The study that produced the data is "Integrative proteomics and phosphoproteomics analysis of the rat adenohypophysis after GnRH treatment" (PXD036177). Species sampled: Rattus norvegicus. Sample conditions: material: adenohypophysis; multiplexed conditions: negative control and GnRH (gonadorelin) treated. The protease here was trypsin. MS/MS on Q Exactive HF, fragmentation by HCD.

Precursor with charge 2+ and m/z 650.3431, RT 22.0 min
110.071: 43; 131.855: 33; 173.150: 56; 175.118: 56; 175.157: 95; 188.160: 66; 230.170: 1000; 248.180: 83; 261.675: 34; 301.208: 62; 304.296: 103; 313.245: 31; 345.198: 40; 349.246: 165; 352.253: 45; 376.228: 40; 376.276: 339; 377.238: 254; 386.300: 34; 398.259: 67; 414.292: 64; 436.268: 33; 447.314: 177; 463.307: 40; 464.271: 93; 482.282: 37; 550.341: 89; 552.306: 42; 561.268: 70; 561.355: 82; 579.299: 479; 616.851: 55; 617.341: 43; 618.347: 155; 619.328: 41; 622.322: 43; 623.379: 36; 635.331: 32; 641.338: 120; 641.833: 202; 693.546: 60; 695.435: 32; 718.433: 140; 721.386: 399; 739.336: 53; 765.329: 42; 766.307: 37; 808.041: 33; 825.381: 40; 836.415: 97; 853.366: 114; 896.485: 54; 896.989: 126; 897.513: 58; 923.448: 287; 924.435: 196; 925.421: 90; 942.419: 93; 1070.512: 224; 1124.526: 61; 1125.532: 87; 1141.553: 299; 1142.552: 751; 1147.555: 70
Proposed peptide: (tmt)-FSDC(cam)NAK(tmt) (0.99)
Formula: C50[13C]8H92N12[15N]2O17S; Monoisotopic mass: 1298.6695 Da; Precursor error: +1.7 ppm; Matched intensity: 49%; Bond coverage: 6 of 6; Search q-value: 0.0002; Measured neutral mass: 1298.672 Da; Order not shown by the fragments: none
Fragment annotation:
- intact tag, 230.170
- b(3), 579.299
- y(4), 721.386
- y(1), 376.276
- y(6), 923.448
- b(1), 377.238
- precursor-NH3²⁺, 641.833
- y(2), 447.314
- a(1), 349.246
- precursor-H2O²⁺, 641.338
- b(5), 853.366
- y(5), 836.415
- b(2), 464.271
- y(3), 561.355
- b(4), 739.336
- a(5), 825.381